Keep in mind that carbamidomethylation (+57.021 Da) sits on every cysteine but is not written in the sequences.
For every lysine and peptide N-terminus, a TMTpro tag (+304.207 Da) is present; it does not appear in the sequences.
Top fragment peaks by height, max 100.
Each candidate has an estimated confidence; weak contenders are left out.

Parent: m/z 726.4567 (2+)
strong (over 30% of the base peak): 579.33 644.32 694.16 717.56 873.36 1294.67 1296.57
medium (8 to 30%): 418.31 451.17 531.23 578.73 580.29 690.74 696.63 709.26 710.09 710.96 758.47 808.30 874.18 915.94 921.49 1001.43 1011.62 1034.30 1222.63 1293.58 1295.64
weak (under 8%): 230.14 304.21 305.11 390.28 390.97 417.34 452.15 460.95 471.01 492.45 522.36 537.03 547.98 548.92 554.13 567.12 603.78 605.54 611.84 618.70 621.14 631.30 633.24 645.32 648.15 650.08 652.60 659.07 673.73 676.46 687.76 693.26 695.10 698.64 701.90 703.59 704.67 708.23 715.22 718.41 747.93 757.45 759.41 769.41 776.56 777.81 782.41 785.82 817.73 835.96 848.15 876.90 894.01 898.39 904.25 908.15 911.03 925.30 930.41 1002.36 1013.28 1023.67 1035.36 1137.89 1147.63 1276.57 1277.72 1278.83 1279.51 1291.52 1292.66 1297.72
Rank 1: LLLNN[Deamidated]GAK
Estimated probability: 0.99
Elemental formula: C53[13C]14H116N12[15N]4O18
Calculated monoisotopic mass: 1450.9005 Da
Backbone bonds with an ion: 7 of 7
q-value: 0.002
Protein's organism: Homo sapiens
Precursor neutral mass: 1450.899 Da
Order not shown by the fragments: none
Peak assignments: 873.36 = b5; 579.33 = y3; 717.56 = precursor-H2O++; 644.32 = b3; 694.16 = y4; 531.23 = b2; 808.30 = y5; 1034.30 = y7; 418.31 = b1; 874.18 = b5 iso1; 451.17 = y1; 921.49 = y6; 758.47 = b4; 1001.43 = b7; 580.29 = y3 iso1; 645.32 = b3 iso1; 930.41 = b6; 390.28 = a1; 759.41 = b4 iso1; 522.36 = y2; 1035.36 = y7 iso1; 452.15 = y1 iso1; 1002.36 = b7 iso1; 695.10 = y4 iso1

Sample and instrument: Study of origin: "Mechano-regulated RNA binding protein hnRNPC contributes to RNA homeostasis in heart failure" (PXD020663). Sample origin: Homo sapiens. Protein cleavage by trypsin. Mass spectrometer: Orbitrap Fusion Lumos. Fragmentation method: CID. Fragments were measured at unit resolution, so match them within 0.5 m/z.